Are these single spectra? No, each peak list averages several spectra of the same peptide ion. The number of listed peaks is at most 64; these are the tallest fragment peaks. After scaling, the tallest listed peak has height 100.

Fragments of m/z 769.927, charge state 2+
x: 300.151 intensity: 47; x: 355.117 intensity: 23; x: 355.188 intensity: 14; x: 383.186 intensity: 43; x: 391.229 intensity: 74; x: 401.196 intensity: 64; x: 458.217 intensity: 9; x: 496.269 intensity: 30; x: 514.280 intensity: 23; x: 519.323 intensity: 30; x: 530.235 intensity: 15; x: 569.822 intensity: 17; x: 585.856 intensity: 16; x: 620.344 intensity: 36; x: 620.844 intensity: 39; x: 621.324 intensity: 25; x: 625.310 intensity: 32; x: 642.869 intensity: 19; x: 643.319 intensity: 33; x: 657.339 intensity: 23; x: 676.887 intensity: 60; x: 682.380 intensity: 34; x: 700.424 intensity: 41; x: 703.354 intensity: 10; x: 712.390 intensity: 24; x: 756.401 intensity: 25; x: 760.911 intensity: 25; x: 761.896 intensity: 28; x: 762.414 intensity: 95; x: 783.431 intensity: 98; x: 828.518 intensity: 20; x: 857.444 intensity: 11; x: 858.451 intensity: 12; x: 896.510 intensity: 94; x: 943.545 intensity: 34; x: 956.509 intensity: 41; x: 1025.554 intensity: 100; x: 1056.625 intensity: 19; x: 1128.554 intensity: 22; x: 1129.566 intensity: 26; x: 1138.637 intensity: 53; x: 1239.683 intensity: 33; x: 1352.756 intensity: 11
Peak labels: b3 at 300.151 | b4-H2O at 383.186 | y3 at 391.229 | b4 at 401.196 | b5-H2O at 496.269 | b5 at 514.280 | y4 at 519.323 | y9++ at 569.822 | y10++ at 620.344 | y10++ 13C at 620.844 | b6-H2O at 625.310 | b6 at 643.319 | y11++ at 676.887 | y5 at 682.380 | b7 at 756.401 | p-H2O++ at 760.911 | y6 at 783.431 | b8 at 857.444 | b8 13C at 858.451 | y7 at 896.510 | y8 at 1025.554 | y9 at 1138.637 | y10 at 1239.683 | y11 at 1352.756
Top hit: GELTLELTYKPFK
ID confidence: very high, 99%
Modifications: none
Matched intensity: 67%
Backbone bonds with an ion: 9 of 12
Order not fixed by the main ion series: G1-E2, P11-K13

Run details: The sample was obtained from Zea mays. Fragmentation was carried out by CID.